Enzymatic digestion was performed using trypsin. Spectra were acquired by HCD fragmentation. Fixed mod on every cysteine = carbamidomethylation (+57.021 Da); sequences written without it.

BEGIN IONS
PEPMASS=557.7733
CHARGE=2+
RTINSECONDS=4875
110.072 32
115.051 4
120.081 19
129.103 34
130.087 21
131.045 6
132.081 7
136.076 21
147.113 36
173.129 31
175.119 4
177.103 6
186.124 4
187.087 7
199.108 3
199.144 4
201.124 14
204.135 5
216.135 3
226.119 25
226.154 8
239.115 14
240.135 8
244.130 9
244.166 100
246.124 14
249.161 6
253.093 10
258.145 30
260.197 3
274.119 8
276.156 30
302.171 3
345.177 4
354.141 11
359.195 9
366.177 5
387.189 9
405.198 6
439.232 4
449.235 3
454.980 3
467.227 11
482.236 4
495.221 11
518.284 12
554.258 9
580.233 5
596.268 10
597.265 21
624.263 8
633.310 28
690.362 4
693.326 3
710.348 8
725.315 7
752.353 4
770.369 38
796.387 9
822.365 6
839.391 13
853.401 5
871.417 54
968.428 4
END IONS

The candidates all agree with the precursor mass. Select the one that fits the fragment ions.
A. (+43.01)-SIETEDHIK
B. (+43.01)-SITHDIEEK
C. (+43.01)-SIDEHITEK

B: (+43.01)-SITHDIEEK.

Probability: 99%
What each peak is: 871.42 y7; 770.37 y6; 147.11 y1; 129.10 y1-H2O; 110.07 imm H; 276.16 y2; 258.15 y2-H2O; 633.31 y5; 226.12 b2-H2O; 597.27 b5; 130.09 y1-NH3; 239.12 internal TH; 839.39 b7; 518.28 y4; 495.22 internal HDIE; 354.14 internal THD; 467.23 internal ITHD; 253.09 internal HD; 244.13 b2; 387.19 y3-H2O; 710.35 b6; 405.20 y3; 131.05 b1; 366.18 internal HDI; 853.40 y7-H2O; 482.24 b4; 345.18 b3; 752.35 y6-H2O; 968.43 b8; 216.14 a2